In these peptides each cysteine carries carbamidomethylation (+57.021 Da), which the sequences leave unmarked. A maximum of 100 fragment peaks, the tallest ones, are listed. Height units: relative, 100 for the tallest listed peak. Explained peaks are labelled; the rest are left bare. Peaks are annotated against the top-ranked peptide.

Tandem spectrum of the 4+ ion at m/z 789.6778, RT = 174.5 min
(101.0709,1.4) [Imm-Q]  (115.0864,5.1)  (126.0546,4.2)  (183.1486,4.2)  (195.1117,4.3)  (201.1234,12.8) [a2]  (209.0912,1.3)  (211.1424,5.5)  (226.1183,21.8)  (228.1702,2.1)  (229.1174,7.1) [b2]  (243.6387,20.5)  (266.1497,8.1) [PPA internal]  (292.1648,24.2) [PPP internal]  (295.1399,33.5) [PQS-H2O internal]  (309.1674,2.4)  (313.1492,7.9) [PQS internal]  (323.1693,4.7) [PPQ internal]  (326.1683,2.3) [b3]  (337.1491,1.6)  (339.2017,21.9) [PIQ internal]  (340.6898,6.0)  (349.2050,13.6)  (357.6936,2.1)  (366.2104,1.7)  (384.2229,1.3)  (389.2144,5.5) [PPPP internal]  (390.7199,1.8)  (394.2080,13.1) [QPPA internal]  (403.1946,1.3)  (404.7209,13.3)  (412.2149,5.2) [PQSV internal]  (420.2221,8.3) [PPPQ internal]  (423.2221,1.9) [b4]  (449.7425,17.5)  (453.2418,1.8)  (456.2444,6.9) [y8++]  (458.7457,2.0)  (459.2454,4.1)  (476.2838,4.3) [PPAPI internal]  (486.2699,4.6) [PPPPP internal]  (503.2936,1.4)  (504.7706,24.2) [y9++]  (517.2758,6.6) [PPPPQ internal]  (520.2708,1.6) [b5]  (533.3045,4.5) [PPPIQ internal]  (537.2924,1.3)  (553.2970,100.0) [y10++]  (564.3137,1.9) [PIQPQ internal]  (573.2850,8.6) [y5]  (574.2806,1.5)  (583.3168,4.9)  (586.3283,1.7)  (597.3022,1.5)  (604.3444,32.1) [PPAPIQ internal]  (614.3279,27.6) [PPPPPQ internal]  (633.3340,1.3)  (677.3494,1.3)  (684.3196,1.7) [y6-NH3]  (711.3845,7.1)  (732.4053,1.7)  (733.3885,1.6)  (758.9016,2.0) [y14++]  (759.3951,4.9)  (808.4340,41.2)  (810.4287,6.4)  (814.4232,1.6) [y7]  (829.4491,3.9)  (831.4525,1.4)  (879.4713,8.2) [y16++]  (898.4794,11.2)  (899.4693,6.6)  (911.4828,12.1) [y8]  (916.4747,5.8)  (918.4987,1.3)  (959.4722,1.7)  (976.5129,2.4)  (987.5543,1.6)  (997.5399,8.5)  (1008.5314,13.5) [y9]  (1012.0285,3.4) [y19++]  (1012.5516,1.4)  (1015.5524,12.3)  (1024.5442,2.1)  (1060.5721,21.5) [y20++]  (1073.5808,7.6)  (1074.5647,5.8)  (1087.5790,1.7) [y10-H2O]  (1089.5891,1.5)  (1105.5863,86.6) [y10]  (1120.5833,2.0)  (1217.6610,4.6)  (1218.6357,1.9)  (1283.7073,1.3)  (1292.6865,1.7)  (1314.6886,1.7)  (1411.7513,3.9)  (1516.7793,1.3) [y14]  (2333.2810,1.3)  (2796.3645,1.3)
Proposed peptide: DLPPPPPPPQPPAPIQPQSVPPPIQPEAEK
Confidence: strong, 90%
Precursor error: +3.7 ppm | Protein: Protein PRRC2C (PRRC2C, Q9Y520) | Taxon: Homo sapiens

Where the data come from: Origin (species): Homo sapiens. The digesting enzyme was trypsin. Tandem mass spectra were obtained by HCD.